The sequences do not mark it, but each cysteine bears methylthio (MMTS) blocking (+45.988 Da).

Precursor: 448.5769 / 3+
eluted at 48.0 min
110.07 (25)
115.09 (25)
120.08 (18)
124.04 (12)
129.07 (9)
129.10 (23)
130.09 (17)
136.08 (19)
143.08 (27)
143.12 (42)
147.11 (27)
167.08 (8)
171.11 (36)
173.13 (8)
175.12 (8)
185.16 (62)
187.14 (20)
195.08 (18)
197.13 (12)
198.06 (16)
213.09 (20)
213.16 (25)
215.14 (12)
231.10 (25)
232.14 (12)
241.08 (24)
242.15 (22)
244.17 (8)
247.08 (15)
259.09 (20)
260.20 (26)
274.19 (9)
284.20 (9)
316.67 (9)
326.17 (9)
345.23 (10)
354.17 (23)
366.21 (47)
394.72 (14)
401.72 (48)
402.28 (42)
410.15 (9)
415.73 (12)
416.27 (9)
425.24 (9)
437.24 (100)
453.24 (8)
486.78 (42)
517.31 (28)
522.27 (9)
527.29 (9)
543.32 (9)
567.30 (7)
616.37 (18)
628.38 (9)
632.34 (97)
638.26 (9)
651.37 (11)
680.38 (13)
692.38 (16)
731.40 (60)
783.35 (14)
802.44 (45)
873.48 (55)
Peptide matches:
#1 EELVAAVDDVRK | high
Mods: none
Chemical formula: C57H98N16O21
Monoisotopic mass: 1342.7092 Da
Share of listed intensity explained: 68%
Cleavages seen: 9 of 11
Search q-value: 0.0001
Precursor neutral mass: 1342.709 Da
Order not fixed by the main ion series: V10-R11
Matched peaks: 147.11 (y1), 402.28 (y3), 517.31 (y4), 632.34 (y5), 316.67 (y5²⁺), 731.40 (y6), 366.21 (y6²⁺), 802.44 (y7), 401.72 (y7²⁺), 873.48 (y8), 437.24 (y8²⁺), 486.78 (y9²⁺), 543.32 (y10²⁺), 259.09 (b2), 129.10 (y1-H2O), 130.09 (y1-NH3), 241.08 (b2-H2O), 354.17 (b3-H2O), 453.24 (b4-H2O), 231.10 (a2), 115.09 (int. AA-CO), 143.08 (int. AA), 143.12 (int. VA-CO), 171.11 (int. VA), 185.16 (int. LV-CO), 213.16 (int. LV), 242.15 (int. VAA), 284.20 (int. LVA)

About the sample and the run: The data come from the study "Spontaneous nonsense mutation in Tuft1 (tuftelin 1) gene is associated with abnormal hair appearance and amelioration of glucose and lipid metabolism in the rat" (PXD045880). The material is from Rattus norvegicus. Recorded for this sample: strain: BXH6 recombinant inbred; material: liver; genotype: Tuft1 nonsense mutant. The sample was digested using trypsin. The peptide ions were fragmented by HCD; the mass spectrometer was Orbitrap Exploris 480.